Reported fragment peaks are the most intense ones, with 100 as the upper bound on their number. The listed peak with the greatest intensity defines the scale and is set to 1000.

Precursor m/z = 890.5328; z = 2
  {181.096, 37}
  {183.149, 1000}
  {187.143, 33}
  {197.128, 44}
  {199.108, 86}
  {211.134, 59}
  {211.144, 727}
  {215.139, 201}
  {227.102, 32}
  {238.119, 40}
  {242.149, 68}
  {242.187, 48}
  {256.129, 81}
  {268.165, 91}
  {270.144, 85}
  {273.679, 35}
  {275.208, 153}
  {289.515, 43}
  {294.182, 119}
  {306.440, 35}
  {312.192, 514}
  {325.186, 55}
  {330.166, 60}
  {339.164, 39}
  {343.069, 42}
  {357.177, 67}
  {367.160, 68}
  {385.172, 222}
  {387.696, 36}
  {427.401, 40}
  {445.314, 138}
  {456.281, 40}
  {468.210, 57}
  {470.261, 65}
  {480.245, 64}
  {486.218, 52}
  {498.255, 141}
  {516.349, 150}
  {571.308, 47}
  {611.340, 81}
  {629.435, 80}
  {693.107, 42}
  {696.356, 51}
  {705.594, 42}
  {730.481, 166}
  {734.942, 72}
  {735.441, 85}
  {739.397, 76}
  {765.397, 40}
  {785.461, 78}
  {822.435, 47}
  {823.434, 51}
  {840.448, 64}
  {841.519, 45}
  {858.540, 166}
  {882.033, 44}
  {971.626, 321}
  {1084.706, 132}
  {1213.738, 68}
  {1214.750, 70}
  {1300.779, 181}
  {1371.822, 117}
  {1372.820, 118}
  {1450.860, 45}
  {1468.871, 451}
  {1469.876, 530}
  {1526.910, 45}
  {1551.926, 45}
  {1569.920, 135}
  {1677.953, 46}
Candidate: PITPASEILQTLAGLKK (high)
Modifications: none; Formula: C81H142N20O24; Calculated mass: 1779.0506 Da; Precursor mass error: +0.3 ppm; Bonds covered: 12 of 16; Taxon: Chlorobaculum tepidum; Measured neutral mass: 1779.051 Da; Specificity: one end was not made by the enzyme; Residues the ladder does not order: P1-I2, S6-E7, G14-L15
Peak labels: 181.096 [TP-H2O internal], 183.149 [a(2)], 187.143 [IT-CO internal], 197.128 [IT-H2O internal], 199.108 [TP internal], 211.144 [b(2)], 215.139 [IT internal], 238.119 [PAS-H2O internal], 242.149 [LQ internal], 242.187 [LK internal], 256.129 [PAS internal], 270.144 [TPA internal], 275.208 [y(2)], 294.182 [b(3)-H2O], 312.192 [b(3)], 330.166 [SEI internal], 357.177 [TPAS internal], 385.172 [PASE internal], 445.314 [y(4)], 456.281 [ILQT internal], 498.255 [PASEI internal], 516.349 [y(5)], 611.340 [PASEIL internal], 629.435 [y(6)], 696.356 [b(7)], 730.481 [y(7)], 734.942 [y(14)++], 735.441 [y(14)++ isotope], 785.461 [y(15)++], 841.519 [y(8)-NH3], 858.540 [y(8)], 971.626 [y(9)], 1084.706 [y(10)], 1300.779 [y(12)], 1371.822 [y(13)], 1372.820 [y(13) isotope], 1450.860 [y(14)-H2O], 1468.871 [y(14)], 1469.876 [y(14) isotope], 1569.920 [y(15)]

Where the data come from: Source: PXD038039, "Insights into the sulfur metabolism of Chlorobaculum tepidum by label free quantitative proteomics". Derived from Chlorobaculum tepidum TLS. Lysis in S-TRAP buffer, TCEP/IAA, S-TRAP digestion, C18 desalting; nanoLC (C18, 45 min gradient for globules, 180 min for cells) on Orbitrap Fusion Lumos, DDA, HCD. Conditions of this sample: material: whole cell lysate; time: 40 hours post incubation. Proteins were proteolysed with trypsin. The fragmentation method was HCD.